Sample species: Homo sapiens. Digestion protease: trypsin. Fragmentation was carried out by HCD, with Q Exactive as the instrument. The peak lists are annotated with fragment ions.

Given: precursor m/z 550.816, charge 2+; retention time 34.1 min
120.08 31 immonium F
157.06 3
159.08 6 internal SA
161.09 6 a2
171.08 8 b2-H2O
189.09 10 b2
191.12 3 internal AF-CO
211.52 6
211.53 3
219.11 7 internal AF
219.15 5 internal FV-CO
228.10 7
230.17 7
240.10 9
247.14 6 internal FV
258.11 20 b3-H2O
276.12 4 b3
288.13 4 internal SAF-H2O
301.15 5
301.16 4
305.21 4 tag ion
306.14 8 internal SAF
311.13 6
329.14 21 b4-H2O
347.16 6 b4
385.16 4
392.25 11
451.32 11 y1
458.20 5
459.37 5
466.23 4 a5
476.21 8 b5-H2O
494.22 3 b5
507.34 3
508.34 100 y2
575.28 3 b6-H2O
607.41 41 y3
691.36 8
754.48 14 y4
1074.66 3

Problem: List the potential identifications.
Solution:
* TSSAFVGK[+304.2071]: 99%

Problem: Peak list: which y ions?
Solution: y1, y2, y3 and y4.